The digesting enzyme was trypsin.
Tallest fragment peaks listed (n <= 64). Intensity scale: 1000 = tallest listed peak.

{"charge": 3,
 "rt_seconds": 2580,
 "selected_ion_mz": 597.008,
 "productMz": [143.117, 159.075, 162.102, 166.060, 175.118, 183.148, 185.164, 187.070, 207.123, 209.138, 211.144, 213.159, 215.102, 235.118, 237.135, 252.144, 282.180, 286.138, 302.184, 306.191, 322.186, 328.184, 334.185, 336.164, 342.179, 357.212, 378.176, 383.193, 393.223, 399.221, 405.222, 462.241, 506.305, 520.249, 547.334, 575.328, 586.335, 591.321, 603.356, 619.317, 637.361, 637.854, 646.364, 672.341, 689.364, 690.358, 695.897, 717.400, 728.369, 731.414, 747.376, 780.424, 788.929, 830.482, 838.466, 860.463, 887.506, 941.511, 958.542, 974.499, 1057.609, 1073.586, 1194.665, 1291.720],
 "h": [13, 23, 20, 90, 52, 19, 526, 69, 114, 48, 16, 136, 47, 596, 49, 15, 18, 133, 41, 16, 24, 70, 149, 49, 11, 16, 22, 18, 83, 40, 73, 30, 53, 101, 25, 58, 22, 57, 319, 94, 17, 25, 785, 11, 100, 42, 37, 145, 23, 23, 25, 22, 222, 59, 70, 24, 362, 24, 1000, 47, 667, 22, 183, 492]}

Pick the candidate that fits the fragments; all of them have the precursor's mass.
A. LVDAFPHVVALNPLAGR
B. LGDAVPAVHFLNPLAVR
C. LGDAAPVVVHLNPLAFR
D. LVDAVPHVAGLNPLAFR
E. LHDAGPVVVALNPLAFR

D, namely LVDAVPHVAGLNPLAFR. The number of matched b and y ions is 8 for A, 4 for B, 10 for C, 21 for D and 10 for E.

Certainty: very high
Ion assignments: 159.08 -> internal-DA-CO, 175.12 -> y1, 183.15 -> internal-PL-CO, 185.16 -> a2, 187.07 -> internal-DA, 207.12 -> internal-PH-CO, 209.14 -> internal-HV-CO, 211.14 -> internal-PL, 213.16 -> b2, 215.10 -> internal-VD, 235.12 -> internal-PH, 237.14 -> internal-HV, 282.18 -> internal-PLA, 286.14 -> internal-VDA, 302.18 -> y5++, 322.19 -> y2, 328.18 -> b3, 334.19 -> internal-VPH, 383.19 -> internal-DAVP, 393.22 -> y3, 399.22 -> b4, 405.22 -> internal-AVPH, 462.24 -> internal-PHVAG, 506.31 -> y4, 575.33 -> internal-PHVAGL, 586.34 -> y5-NH3, 603.36 -> y5, 637.85 -> y12-NH3++, 646.36 -> y12++, 695.90 -> y13++, 717.40 -> y6, 731.41 -> y14++, 780.42 -> y15-NH3++, 788.93 -> y15++, 830.48 -> y7, 838.47 -> y16++, 887.51 -> y8, 941.51 -> b10-H2O, 958.54 -> y9, 1057.61 -> y10, 1194.67 -> y11, 1291.72 -> y12